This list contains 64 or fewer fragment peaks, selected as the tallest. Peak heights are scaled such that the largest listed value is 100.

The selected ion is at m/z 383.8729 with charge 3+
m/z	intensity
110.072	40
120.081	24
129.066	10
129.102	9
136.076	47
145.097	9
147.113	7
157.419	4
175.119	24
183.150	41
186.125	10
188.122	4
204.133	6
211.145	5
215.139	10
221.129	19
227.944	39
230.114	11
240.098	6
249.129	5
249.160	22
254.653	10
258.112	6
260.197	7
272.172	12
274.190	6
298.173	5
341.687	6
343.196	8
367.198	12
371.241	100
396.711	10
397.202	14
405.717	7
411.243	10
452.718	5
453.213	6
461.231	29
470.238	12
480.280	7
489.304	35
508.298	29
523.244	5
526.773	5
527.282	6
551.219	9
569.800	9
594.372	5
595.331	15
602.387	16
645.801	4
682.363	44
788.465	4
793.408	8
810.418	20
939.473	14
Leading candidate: PIEQSSHPVR
Confidence: near certain
Mods: none
Calculated monoisotopic mass: 1148.5938 Da
Precursor error: +2.6 ppm
Explained intensity: 53%
Identified fragments:
371.241 y3
682.363 y6
183.150 a2
110.072 immonium H
461.231 y8-H2O++
508.298 y4
175.119 y1
810.418 y7
595.331 y5
397.202 y7-NH3++
939.473 y8
470.238 y8++
396.711 y7-H2O++
186.125 y3++
254.653 y4++
793.408 y7-NH3
405.717 y7++
274.190 y2
341.687 y6++
211.145 b2
526.773 y9++
298.173 y5++

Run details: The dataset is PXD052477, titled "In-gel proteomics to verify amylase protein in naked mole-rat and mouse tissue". Species listed for the study: Mus musculus and Heterocephalus glaber. Experimental condition: extract: in-gel tryptic digest. Digest: trypsin. Fragment spectra were generated by HCD and measured on Orbitrap Exploris 480.